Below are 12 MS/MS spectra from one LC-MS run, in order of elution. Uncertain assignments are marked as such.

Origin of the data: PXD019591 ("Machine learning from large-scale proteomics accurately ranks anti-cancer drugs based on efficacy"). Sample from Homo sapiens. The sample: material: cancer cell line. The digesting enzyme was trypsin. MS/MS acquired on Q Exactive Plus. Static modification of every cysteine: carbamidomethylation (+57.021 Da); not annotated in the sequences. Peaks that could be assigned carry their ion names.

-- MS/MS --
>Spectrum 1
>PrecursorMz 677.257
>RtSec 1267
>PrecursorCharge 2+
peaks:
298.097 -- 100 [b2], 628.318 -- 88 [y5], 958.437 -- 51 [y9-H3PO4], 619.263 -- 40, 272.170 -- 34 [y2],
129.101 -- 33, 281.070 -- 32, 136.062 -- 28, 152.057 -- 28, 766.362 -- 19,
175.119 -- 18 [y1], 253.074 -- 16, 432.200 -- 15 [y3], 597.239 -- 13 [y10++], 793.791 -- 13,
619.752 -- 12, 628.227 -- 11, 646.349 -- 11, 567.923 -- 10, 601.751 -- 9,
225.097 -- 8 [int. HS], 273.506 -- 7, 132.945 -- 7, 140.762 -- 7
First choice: CHSSSS(+79.97)PVCPR - 50%; or CHSS(+79.97)SSPVCPR - 20%; or CHSSS(+79.97)SPVCPR - 15%; or CHS(+79.97)SSSPVCPR - 15%

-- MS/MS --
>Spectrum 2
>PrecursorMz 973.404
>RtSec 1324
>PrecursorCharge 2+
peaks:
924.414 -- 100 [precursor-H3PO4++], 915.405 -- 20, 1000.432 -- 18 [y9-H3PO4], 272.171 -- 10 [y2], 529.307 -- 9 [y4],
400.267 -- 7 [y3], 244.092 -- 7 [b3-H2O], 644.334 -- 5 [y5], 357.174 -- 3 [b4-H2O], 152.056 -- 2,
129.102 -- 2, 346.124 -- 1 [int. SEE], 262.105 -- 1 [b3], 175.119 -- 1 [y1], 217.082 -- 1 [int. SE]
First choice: SSSISEEKGDS(+79.97)DDEKPR - 80%; or other - 20%

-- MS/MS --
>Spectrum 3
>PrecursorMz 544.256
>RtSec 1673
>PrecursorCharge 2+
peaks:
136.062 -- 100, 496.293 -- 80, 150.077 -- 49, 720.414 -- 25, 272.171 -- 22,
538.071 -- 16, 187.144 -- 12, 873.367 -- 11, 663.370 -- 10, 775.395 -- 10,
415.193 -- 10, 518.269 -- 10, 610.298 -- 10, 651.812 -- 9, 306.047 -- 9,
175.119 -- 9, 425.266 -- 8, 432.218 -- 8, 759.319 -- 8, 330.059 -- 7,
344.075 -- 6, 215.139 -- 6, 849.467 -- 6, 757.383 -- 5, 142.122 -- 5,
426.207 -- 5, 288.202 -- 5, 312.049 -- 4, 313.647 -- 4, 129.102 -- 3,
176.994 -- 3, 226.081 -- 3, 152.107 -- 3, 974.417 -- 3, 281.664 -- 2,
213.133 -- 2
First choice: unknown

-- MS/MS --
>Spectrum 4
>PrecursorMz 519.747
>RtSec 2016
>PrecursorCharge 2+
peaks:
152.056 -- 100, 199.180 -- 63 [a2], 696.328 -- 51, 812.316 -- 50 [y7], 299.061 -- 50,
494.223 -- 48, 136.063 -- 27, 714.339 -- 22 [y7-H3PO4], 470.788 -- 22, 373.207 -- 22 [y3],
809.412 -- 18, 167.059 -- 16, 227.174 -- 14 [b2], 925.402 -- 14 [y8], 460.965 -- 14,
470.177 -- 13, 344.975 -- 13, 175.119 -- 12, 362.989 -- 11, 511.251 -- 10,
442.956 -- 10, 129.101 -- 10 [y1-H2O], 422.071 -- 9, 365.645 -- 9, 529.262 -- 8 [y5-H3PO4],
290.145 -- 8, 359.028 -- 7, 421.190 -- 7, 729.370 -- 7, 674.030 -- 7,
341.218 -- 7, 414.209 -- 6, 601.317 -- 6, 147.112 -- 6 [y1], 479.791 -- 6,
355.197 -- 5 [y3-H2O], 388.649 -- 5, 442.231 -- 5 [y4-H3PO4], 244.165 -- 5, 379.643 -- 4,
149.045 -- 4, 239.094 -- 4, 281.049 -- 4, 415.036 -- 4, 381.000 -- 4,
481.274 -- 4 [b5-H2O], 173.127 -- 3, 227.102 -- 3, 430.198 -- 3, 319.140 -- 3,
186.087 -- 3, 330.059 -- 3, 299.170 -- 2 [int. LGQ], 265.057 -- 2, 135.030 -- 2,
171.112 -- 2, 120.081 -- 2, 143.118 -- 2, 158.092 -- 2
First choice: ILGQSS(+79.97)PEK - 85%; or ILGQS(+79.97)SPEK - 10%

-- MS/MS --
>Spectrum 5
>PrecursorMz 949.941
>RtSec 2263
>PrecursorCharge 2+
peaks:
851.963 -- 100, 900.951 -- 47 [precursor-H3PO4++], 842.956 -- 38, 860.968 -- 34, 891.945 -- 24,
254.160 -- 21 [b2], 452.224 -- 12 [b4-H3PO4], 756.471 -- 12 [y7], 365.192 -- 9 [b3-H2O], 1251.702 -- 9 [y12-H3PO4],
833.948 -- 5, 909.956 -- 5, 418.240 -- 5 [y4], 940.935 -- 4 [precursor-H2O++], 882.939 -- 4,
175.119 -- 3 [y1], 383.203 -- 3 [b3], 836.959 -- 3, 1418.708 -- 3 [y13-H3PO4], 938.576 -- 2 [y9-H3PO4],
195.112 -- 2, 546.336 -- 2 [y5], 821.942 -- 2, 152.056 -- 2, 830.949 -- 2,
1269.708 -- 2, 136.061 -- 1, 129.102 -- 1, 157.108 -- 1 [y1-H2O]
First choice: RPES(+79.97)PSEIS(+79.97)PIKGSVR - 95%

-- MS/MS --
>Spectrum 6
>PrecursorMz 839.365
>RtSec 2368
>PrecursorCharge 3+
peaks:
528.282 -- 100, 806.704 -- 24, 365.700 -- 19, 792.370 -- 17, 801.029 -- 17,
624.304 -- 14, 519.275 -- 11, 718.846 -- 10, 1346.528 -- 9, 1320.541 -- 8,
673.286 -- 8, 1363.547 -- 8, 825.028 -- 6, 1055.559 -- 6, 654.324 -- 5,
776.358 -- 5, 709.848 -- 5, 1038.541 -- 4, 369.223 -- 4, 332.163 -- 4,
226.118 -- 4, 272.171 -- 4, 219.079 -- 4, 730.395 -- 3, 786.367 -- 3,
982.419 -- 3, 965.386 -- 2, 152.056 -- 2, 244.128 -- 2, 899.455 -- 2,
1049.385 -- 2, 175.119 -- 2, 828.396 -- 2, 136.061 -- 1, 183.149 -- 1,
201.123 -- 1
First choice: none found

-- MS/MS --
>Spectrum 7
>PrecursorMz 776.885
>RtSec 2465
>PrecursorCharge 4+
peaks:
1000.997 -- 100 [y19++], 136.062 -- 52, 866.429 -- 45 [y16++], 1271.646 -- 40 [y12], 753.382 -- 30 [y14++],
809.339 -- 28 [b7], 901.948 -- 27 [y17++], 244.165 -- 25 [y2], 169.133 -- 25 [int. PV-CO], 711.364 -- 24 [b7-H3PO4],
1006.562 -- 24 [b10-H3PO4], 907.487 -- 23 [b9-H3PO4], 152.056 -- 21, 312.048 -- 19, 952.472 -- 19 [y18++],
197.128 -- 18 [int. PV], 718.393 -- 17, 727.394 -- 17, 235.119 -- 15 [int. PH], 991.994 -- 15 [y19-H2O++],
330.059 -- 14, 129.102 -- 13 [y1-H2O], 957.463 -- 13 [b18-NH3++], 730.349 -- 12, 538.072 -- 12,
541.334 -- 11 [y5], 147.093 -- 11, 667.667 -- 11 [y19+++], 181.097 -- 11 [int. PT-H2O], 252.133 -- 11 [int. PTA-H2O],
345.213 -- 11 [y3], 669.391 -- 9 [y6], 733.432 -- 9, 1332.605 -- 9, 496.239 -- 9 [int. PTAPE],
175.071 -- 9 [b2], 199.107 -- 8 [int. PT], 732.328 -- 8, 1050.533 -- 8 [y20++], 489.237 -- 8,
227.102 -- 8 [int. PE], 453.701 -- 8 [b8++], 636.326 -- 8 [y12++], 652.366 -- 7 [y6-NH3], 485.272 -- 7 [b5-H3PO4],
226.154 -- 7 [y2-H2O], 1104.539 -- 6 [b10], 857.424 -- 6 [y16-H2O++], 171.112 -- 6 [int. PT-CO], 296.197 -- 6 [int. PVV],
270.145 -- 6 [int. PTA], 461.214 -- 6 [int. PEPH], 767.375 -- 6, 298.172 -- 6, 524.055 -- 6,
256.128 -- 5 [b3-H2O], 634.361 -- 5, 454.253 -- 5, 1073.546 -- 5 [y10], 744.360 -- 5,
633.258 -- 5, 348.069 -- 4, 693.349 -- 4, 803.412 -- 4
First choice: SSVKT(+79.97)PEPVVPTAPEPHPTTSTDQPVTPK - 85%; or S(+79.97)SVKTPEPVVPTAPEPHPTTSTDQPVTPK - 5%; or SS(+79.97)VKTPEPVVPTAPEPHPTTSTDQPVTPK - 5%

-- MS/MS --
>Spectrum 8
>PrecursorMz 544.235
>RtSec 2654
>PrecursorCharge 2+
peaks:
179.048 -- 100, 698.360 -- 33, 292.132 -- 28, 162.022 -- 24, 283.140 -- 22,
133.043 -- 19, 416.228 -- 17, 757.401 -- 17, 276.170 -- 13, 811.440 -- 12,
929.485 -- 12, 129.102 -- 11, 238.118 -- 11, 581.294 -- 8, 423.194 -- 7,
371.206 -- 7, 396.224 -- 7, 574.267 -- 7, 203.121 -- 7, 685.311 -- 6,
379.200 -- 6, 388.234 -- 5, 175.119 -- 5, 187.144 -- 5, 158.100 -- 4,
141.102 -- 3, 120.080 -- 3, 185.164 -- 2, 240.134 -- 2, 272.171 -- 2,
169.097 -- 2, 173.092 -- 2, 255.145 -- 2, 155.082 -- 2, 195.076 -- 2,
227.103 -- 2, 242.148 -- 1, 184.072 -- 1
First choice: not identified

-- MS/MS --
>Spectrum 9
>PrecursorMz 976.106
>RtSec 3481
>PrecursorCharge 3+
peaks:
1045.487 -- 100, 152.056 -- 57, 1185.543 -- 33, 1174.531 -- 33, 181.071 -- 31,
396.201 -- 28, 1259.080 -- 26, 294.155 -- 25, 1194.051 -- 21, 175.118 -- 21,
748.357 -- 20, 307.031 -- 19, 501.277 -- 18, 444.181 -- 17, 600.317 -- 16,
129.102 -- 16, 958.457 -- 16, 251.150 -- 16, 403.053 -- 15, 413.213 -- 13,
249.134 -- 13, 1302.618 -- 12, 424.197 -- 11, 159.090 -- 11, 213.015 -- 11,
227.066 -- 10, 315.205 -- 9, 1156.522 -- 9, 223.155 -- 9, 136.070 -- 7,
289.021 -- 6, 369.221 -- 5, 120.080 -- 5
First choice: unassigned

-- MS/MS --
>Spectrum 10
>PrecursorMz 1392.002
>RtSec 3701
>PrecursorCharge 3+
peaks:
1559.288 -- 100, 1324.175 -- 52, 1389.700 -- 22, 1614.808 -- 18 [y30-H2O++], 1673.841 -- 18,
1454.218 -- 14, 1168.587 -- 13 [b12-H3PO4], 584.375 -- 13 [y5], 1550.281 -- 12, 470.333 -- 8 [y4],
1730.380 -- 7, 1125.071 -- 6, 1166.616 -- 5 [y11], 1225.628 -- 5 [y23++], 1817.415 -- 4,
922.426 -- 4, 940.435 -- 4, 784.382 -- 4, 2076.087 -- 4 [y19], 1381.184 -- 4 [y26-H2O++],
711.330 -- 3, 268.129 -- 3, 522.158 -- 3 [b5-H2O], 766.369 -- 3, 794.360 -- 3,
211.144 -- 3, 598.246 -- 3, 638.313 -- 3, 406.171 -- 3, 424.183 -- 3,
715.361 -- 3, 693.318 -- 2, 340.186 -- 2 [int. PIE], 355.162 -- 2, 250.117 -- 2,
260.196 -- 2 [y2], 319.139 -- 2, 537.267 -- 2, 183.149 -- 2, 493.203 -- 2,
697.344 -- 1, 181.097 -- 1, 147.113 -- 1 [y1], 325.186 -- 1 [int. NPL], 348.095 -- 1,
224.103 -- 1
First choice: SSS(+79.97)PTSSLTQPIEMPTLSSSPTEERPTVGPGQQDNPLLK - 25%; or S(+79.97)SSPTSSLTQPIEMPTLSSSPTEERPTVGPGQQDNPLLK - 5%; or SSSPTSSLTQPIEMPTLSSS(+79.97)PTEERPTVGPGQQDNPLLK - 5%; or SS(+79.97)SPTSSLTQPIEMPTLSSSPTEERPTVGPGQQDNPLLK - 5%; or other - 60%

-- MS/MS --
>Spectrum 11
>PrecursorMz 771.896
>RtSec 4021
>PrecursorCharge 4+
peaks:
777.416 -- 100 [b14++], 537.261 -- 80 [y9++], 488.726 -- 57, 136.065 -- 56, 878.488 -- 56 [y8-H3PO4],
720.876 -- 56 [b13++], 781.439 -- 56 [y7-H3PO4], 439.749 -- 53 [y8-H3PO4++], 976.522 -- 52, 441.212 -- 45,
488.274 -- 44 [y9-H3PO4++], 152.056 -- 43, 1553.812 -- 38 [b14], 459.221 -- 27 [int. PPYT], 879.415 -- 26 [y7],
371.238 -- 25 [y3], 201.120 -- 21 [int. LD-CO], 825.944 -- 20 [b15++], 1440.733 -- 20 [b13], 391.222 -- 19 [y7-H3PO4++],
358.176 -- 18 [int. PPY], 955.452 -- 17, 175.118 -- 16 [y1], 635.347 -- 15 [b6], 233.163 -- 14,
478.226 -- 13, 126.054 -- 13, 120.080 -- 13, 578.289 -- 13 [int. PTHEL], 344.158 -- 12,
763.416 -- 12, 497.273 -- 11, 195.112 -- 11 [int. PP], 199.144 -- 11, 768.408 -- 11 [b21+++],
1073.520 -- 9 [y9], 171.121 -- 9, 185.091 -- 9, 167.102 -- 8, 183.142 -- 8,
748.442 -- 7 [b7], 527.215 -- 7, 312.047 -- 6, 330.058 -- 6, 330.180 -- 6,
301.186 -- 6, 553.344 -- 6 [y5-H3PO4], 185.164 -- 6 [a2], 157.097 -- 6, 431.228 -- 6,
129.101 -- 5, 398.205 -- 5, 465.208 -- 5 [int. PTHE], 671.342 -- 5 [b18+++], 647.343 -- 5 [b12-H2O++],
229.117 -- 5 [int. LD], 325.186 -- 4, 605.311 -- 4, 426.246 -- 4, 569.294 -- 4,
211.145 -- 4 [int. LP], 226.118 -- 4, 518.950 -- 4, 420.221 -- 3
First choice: VLGDHLLLDPTHELPPYTPPPMLS(+79.97)PVR - 90%

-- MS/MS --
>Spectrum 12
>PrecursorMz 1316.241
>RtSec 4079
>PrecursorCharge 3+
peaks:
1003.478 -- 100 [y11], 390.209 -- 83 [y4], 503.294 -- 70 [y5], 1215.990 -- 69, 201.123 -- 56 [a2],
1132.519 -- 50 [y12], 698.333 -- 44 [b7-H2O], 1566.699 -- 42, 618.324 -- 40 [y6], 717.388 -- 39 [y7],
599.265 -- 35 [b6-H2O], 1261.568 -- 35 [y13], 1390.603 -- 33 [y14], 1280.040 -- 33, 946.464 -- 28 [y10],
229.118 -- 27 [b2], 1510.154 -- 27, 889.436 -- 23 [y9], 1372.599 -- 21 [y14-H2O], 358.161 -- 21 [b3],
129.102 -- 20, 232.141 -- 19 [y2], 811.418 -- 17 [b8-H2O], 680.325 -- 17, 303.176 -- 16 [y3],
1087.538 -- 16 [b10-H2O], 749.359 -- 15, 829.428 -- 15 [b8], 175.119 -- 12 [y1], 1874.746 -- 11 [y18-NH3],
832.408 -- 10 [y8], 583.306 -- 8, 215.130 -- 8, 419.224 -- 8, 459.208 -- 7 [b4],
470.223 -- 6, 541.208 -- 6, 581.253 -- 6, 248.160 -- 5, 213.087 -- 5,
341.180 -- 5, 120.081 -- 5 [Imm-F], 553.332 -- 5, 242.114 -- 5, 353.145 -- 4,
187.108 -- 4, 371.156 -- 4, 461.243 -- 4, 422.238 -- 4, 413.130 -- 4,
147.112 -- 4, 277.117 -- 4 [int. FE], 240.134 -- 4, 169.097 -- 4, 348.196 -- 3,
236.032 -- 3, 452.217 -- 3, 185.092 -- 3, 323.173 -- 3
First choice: DLETGTVLFEIAKPCVS(+79.97)DQEEDEEEGGGDVDISAGR - 90%; or DLETGT(+79.97)VLFEIAKPCVSDQEEDEEEGGGDVDISAGR - 5%